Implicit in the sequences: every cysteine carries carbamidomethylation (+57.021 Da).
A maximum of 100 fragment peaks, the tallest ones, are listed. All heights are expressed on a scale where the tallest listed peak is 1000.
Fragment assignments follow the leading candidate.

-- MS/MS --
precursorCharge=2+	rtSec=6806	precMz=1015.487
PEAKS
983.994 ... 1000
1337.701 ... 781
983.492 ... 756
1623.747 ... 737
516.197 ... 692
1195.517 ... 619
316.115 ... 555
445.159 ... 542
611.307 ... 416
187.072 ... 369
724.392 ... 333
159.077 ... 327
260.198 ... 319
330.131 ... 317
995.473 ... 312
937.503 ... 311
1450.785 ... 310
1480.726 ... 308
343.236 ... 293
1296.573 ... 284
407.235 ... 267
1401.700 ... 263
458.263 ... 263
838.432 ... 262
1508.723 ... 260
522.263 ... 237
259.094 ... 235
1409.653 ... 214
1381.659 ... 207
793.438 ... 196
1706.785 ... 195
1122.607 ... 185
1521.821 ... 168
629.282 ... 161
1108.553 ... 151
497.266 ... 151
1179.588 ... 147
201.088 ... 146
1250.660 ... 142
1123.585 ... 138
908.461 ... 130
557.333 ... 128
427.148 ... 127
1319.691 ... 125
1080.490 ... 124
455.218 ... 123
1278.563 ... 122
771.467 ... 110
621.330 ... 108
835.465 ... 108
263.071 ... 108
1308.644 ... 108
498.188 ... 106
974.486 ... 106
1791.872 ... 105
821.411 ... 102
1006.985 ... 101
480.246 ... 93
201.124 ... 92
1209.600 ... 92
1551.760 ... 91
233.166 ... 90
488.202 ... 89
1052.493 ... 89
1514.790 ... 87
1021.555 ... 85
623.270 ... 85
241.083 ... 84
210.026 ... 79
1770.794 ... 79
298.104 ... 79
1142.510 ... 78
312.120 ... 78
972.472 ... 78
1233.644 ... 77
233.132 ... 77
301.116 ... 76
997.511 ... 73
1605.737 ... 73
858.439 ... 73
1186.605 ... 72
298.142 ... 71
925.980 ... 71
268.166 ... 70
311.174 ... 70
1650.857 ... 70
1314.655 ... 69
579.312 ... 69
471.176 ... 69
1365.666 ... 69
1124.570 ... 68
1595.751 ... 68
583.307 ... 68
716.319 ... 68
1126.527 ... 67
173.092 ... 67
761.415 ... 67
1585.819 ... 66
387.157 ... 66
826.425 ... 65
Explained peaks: 260.198 -> y2 +IK; 407.235 -> y3 +M(+15.99); 522.263 -> y4 +D; 621.330 -> y5 +V; 835.465 -> y7 +TI; 972.472 -> y8 +D(+21.98); 1186.605 -> y10 +TI; 1314.655 -> y11 +Q; 1401.700 -> y12 +S; 1514.790 -> y13 +I; 1585.819 -> y14 +A; 187.072 -> b2 +DA; 316.115 -> b3 +E; 445.159 -> b4 +E; 516.197 -> b5 +A; 629.282 -> b6 +I; 716.319 -> b7 +S; 1195.517 -> b11; 1296.573 -> b12 +T; 1409.653 -> b13 +I; 1508.723 -> b14 +V; 1623.747 -> b15 +D; 1770.794 -> b16 +M(+15.99); 343.236 -> y3-CH4SO; 458.263 -> y4-CH4SO; 557.333 -> y5-CH4SO; 771.467 -> y7-CH4SO; 1021.555 -> y9-CH4SO; 1122.607 -> y10-CH4SO; 1337.701 -> y12-CH4SO; 1450.785 -> y13-CH4SO; 1521.821 -> y14-CH4SO; 1650.857 -> y15-CH4SO; 298.104 -> b3-H2O; 427.148 -> b4-H2O; 498.188 -> b5-H2O; 1278.563 -> b12-H2O; 1605.737 -> b15-H2O; 1706.785 -> b16-CH4SO; 159.077 -> a2; 488.202 -> a5; 1381.659 -> a13; 1480.726 -> a14; 1595.751 -> a15; 983.492 -> parent-CH4SO 2+; 1006.985 -> parent-NH3 2+; 312.120 -> internal AEE-H2O; 330.131 -> internal AEE; 983.994 -> parent-CH4SO 2+ M+1
Likeliest peptide: DAEEAISQTIDTIVDM(+15.99)IK with a sodium ion in place of a proton (+21.982 Da) (unlocalised) [90%]
Protein match: Collagen alpha-1(VI) chain (COL6A1, P12109)
Observed mass: 2028.959 Da

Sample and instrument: The sample is from Homo sapiens. Cleaved with trypsin. Spectra from Orbitrap Fusion Lumos, fragmentation method HCD.